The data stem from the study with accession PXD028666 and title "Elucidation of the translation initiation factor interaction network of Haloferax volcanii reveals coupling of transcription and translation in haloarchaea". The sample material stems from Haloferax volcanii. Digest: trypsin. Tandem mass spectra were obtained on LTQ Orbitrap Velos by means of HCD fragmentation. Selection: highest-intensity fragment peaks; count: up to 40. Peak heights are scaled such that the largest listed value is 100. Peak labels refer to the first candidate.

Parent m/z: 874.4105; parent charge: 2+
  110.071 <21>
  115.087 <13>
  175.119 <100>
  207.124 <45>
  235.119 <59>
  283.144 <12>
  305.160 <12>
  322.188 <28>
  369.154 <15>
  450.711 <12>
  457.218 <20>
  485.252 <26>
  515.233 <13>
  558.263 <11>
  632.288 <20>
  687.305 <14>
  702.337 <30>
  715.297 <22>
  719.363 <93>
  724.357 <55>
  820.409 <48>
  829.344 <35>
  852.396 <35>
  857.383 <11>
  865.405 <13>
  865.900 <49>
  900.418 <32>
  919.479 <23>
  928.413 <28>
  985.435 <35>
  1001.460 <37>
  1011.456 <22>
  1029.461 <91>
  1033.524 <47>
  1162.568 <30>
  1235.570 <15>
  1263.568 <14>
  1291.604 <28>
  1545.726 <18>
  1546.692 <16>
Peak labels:
| m/z | ion |
|---|---|
| 175.119 | y1 +R |
| 322.188 | y2 +F |
| 485.252 | y3 +Y |
| 719.363 | y5 +PH |
| 820.409 | y6 +T |
| 919.479 | y7 +V |
| 1033.524 | y8 +N |
| 1162.568 | y9 +E |
| 1291.604 | y10 +E |
| 724.357 | y11²⁺ +R |
| 457.218 | b5 |
| 715.297 | b7 +EE |
| 829.344 | b8 +N |
| 928.413 | b9 +V |
| 1029.461 | b10 +T |
| 515.233 | b10²⁺ |
| 1263.568 | b12 +PH |
| 632.288 | b12²⁺ |
| 305.160 | y2-NH3 |
| 702.337 | y5-NH3 |
| 1011.456 | b10-H2O |
| 687.305 | a7 |
| 900.418 | a9 |
| 1001.460 | a10 |
| 1235.570 | a12 |
| 865.405 | prec-H2O²⁺ |
| 865.900 | prec-NH3²⁺ |
| 207.124 | internal-PH-CO |
| 235.119 | internal-PH |
| 110.071 | imm(H) |
Putative peptide: AGGDREENVTPHYFR
Conf.: confident
Precursor mass error: -0.5 ppm
Share of listed intensity explained: 86%
Bond coverage: 10 of 14